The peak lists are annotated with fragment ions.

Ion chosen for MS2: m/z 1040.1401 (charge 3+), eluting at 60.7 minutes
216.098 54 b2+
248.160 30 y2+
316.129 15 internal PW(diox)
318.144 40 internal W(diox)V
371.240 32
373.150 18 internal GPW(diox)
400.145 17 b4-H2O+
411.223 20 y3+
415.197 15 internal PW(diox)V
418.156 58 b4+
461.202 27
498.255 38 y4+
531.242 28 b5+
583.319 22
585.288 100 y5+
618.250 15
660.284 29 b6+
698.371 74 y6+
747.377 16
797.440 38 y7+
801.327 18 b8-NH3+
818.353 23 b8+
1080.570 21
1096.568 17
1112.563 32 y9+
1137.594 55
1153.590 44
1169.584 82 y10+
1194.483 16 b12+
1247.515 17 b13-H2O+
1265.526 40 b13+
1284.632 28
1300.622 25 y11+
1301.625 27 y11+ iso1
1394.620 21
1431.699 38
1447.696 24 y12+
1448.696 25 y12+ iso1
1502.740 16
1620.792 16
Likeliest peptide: NTSDIESAFGDGAYATAFMGPW(diox)VISSYTK [55%]; or NTSDIESAFGDGAYATAFM(diox)GPWVISSYTK [30%]
These differ only in where the modification sits.
Organism: Acetivibrio thermocellus | Measured neutral mass: 3117.398 Da

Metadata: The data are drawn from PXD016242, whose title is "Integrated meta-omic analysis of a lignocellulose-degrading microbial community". Sample details: organism: SEM1b microbial consortium (Ruminiclostridium thermocellum, Coprothermobacter proteolyticus, Methanothermobacter thermautotrophicus and others); material: cells from culture; medium: spruce cellulose medium; time: 13 h. Proteins were subjected to digestion with trypsin. Peptides were fragmented with HCD and the spectra were recorded on Q Exactive.